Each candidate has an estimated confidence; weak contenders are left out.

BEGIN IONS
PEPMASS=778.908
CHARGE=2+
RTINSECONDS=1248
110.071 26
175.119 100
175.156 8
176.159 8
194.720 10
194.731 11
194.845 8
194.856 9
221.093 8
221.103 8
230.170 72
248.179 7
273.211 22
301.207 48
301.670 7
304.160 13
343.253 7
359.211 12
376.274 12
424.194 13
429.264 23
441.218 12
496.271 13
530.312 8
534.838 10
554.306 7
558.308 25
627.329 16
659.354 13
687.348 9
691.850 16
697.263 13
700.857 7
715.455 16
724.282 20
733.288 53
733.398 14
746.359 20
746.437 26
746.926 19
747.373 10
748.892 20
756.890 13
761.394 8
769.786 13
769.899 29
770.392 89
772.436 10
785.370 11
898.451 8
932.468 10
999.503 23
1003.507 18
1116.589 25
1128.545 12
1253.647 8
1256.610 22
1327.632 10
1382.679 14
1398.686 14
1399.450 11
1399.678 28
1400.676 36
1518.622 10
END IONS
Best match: [+229.1629]-AQETLC[+57.0215]ALHER (prob. 99%)
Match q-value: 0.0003
From protein: phosphoglycolate phosphatase (E8L03_13645, A0ABX6NGZ7)
Organism: Oceanidesulfovibrio marinus
Observed mass: 1555.801 Da
Annotation:
y1	175.119
y2	304.160
y3	441.218
y4	554.306
y6	785.370
y7	898.451
y8	999.503
y9	1128.545
y10	1256.610
b1	301.207
b2	429.264
b3	558.308
b4	659.354
b5	772.436
b6	932.468
b7	1003.507
b8	1116.589
b9	1253.647
b9++	627.329
b10	1382.679
b10++	691.850
y3-NH3	424.194
a1	273.211
a3	530.312
parent-H2O++	769.899
parent-NH3++	770.392
Imm-H	110.071
whole tag	230.170

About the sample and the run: The analysed material came from Oceanidesulfovibrio marinus. Recorded for this sample: run type: fraction series; strain: CS1; material: cells. Digested with trypsin. MS2 spectra: HCD, acquired on Q Exactive Plus.